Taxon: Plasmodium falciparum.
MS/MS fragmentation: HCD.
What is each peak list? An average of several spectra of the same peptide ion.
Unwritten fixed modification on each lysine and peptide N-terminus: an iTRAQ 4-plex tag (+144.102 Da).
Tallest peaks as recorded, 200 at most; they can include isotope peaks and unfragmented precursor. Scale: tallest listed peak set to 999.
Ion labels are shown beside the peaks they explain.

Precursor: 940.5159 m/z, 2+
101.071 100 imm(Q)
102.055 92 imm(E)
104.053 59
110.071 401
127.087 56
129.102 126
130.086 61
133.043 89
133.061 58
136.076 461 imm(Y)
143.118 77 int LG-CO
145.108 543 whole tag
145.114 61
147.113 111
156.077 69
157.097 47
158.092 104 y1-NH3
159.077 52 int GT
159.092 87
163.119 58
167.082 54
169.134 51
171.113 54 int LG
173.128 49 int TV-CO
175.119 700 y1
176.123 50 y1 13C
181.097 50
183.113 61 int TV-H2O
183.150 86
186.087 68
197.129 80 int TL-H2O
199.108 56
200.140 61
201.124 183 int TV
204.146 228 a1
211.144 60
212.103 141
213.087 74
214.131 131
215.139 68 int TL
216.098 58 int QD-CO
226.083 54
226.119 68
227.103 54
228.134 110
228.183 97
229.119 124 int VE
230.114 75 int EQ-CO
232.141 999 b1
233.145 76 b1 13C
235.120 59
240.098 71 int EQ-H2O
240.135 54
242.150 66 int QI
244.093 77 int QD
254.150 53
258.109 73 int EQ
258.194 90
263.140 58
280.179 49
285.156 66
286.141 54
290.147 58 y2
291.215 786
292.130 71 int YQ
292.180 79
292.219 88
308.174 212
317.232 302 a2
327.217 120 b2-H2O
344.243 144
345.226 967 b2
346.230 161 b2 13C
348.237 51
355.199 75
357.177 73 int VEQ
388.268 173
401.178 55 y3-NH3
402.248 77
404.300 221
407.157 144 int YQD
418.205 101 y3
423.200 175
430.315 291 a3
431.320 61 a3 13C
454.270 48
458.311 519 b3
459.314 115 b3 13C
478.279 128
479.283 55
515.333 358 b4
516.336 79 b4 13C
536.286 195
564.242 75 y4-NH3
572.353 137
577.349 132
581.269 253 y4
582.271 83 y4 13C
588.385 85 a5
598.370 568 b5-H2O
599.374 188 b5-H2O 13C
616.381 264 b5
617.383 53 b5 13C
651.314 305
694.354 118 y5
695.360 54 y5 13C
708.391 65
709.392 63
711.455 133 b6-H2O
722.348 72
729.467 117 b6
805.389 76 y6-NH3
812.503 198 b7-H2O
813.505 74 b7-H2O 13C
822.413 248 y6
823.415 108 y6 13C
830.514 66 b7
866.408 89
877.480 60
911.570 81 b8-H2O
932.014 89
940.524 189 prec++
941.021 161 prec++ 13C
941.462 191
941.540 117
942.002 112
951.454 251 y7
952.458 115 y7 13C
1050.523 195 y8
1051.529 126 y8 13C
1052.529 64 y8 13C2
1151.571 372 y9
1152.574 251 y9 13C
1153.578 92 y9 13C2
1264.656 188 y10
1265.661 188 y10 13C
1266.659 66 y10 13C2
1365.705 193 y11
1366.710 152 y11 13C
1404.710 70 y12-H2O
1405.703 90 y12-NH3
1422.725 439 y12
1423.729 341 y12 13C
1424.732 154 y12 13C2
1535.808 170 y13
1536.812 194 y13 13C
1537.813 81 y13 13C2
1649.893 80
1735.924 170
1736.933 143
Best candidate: SILGTLTVEQIYQDR - 99%
Modifications: only the fixed ones; Monoisotopic mass: 1879.0173 Da; Intensity explained: 67%; Bond coverage: 14 of 14; Residues the ladder does not order: none